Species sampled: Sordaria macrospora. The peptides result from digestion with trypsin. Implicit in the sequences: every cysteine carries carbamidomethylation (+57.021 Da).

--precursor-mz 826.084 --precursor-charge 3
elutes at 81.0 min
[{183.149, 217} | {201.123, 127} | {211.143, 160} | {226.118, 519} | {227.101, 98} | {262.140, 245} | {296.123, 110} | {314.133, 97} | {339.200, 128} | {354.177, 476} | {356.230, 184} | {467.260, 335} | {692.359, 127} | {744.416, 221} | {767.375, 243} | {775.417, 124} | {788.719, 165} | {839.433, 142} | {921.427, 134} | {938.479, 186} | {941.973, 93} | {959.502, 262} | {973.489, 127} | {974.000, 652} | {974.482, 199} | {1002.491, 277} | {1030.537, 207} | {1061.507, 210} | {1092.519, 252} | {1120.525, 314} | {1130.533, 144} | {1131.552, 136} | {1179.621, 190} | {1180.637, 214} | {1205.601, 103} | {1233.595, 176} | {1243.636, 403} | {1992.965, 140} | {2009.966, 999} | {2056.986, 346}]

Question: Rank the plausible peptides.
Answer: LPQQPGQM[Oxidation]SHILQYFGM[Oxidation]LLDK
Chance of being right: 99%

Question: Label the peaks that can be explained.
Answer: {"183.149": "a2", "211.143": "b2", "226.118": "internal PQ", "262.140": "y2", "339.200": "b3", "354.177": "internal PQQ", "467.260": "b4", "692.359": "y6", "839.433": "y7", "1002.491": "y8", "1092.519": "a10", "1120.525": "b10", "1130.533": "y9", "1205.601": "a11", "1233.595": "b11", "1243.636": "y10", "1992.965": "y17-NH3", "2009.966": "y17"}

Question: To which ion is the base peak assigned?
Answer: The ion y17 accounts for m/z 2009.966: the last 17 residues (PGQMSHILQYFGMLLDK), charge 1+.

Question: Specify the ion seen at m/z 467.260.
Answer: Ion: b4. m/z: 467.260. Corresponds to the first 4 residues (LPQQ), charge 1+.